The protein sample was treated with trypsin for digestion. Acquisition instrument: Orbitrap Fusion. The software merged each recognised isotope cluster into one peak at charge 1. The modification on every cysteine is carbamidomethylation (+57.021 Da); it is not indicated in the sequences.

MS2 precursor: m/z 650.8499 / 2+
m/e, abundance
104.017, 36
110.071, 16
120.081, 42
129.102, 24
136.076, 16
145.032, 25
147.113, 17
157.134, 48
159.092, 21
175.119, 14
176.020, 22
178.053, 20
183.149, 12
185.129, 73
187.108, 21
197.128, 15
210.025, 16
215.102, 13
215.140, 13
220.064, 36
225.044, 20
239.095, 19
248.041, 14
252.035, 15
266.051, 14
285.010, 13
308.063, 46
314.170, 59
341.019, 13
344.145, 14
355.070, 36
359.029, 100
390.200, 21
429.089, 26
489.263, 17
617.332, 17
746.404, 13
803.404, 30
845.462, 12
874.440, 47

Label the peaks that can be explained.
y1 at 147.11, y3 at 390.20, y4 at 489.26, y6 at 803.40, y7 at 874.44, b2 at 185.13, b3 at 314.17, y1-18 at 129.10, a2 at 157.13, W immonium at 159.09

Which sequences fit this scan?
LAEIAWQVNEK (confidence 99%)

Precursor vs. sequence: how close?
Taking 650.8484 as the calculated m/z, the error equals +2.3 ppm.

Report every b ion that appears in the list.
b2 and b3.